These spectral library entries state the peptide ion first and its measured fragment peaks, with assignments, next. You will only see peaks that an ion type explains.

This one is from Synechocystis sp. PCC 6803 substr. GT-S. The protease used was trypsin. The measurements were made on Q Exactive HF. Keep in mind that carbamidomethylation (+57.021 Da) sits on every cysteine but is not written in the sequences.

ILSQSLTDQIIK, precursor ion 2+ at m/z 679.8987
- 101.071 , 11 immonium Q
- 129.103 , 5 y1-H2O
- 130.087 , 3 y1-NH3
- 147.113 , 24 y1
- 199.180 , 100 a2
- 201.123 , 6 internal LS
- 216.097 , 30 internal SQ
- 227.175 , 57 b2
- 260.197 , 10 y2
- 296.196 , 4 b3-H2O
- 303.130 , 4 internal SQS
- 314.206 , 11 b3
- 329.181 , 4 internal LSQ
- 424.255 , 3 b4-H2O
- 501.337 , 10 y4
- 514.294 , 5 y9-H2O++
- 514.788 , 3 y9-NH3++
- 557.808 , 9 y10-H2O++
- 566.816 , 4 y10++
- 670.893 , 4 precursor-H2O++
- 717.417 , 26 y6
- 830.500 , 24 y7
- 917.530 , 53 y8
- 1045.577 , 10 y9
- 1115.596 , 4 y10-NH3
- 1132.623 , 73 y10
- 1245.707 , 3 y11
Posterior probability: 99%

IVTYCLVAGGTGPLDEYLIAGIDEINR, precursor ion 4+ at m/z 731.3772
- 213.160 , 15 b2
- 242.150 , 3 internal IAG
- 245.077 , 4 internal DE
- 289.161 , 7 y2
- 314.207 , 4 b3
- 383.191 , 3 internal GPLD
- 402.246 , 8 y3
- 408.139 , 3 internal DEY
- 425.148 , 3 internal TYC
- 444.232 , 4 y8++
- 455.211 , 3 internal PLDE
- 521.222 , 3 internal LDEY
- 531.288 , 17 y4
- 538.232 , 4 internal TYCL
- 618.276 , 3 internal PLDEY
- 619.289 , 8 b5-H2O
- 637.301 , 14 b5
- 646.315 , 43 y5
- 750.384 , 19 b6
- 759.399 , 16 y6
- 816.420 , 100 y7
- 831.442 , 6 b7-H2O
- 849.453 , 12 b7
- 870.435 , 2 y8-NH3
- 887.457 , 73 y8
- 902.476 , 4 b8-H2O
- 920.490 , 5 b8
- 1000.542 , 29 y9
- 1113.628 , 10 y10
- 1174.588 , 3 b12-H2O
- 1276.690 , 4 y11
- 1405.737 , 3 y12
- 1520.753 , 4 y13
Posterior probability: 99%